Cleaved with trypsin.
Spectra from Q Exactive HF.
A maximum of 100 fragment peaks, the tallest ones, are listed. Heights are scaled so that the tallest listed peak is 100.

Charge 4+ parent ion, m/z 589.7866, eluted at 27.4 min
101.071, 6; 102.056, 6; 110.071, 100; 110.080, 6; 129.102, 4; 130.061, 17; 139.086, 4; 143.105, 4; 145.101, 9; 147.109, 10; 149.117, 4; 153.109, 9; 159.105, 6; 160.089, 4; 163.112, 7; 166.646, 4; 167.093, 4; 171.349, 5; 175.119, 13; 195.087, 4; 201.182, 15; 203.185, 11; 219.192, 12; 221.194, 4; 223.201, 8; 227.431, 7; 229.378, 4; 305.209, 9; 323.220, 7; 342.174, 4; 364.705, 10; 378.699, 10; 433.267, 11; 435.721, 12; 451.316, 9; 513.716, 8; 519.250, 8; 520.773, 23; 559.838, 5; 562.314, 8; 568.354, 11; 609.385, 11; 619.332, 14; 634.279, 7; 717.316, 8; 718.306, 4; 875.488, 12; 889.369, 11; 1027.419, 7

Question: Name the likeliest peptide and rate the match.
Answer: [+304.2054]-QEGHNLGLLHGDM[+15.9949]DQSER
Conf.: very strong, 99%

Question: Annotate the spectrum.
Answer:
  101.071 imm(Q)
  102.056 imm(E)
  110.071 imm(H)
  167.093 internal GH-CO
  175.119 y1
  195.087 internal GH
  378.699 b4²⁺
  433.267 b1
  435.721 b5²⁺
  519.250 y4
  520.773 b7²⁺
  562.314 b2
  619.332 b3
  634.279 y5
  717.316 y6-CH4SO

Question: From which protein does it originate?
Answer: ATP-dependent RNA helicase DDX42 (DDX42, A0A452EKZ7), residues 520 to 537 (shared; other genes: 1).

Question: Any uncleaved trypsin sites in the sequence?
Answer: No site was missed.

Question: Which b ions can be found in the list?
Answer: b1, b2, b3, b4, b5 and b7.

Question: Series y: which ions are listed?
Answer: y1, y4 and y5.